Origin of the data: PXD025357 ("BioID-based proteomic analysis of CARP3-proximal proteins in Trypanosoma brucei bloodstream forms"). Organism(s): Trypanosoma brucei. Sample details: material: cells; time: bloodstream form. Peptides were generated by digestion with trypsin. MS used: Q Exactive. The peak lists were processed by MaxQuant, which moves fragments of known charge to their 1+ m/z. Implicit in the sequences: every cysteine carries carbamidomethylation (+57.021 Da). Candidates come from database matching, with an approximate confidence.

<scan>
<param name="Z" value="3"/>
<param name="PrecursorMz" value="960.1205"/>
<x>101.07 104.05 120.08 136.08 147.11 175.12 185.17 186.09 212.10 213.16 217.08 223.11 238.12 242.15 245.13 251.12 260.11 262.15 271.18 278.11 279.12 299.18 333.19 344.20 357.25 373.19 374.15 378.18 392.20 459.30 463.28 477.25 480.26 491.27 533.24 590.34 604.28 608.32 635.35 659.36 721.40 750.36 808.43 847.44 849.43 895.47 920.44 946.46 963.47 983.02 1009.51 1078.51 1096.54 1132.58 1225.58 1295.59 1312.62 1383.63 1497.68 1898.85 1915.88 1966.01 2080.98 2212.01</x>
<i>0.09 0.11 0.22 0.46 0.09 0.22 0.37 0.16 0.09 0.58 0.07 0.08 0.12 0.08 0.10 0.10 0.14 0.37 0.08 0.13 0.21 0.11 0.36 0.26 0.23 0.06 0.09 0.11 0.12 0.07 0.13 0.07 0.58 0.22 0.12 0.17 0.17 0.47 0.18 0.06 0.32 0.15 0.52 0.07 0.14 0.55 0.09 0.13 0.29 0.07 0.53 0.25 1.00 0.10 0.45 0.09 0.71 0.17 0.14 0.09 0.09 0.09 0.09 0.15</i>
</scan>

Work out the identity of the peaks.
1096.54 (y10); 1312.62 (y12); 213.16 (b2); 480.26 (y4); 895.47 (y8); 1009.51 (y9); 808.43 (y7); 608.32 (y5); 136.08 (imm(Y)); 1225.58 (y11); 185.17 (a2); 262.15 (y2); 333.19 (y3); 721.40 (y6); 963.47 (b8); 344.20 (b3); 175.12 (y1); 491.27 (b4); 120.08 (imm(F)); 279.12 (internal MF); 590.34 (b5); 604.28 (internal PASYNA); 186.09 (internal NA); 750.36 (b6); 260.11 (internal VC); 1497.68 (y14); 849.43 (b7); 278.11 (internal YN); 463.28 (a4); 946.46 (b8-NH3); 533.24 (internal PASYN); 392.20 (internal LMF); 104.05 (imm(M)); 378.18 (internal MFV); 251.12 (internal MF-CO); 245.13 (y2-NH3); 1915.88 (y18); 374.15 (internal CVN); 101.07 (imm(Q)); 1898.85 (y18-NH3); 212.10 (internal NP); 1295.59 (y12-NH3); 242.15 (internal LQ); 217.08 (internal SE)

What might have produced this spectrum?
VLMFVCVNPASYNASESNSSLQFASR
Estimated confidence: very strong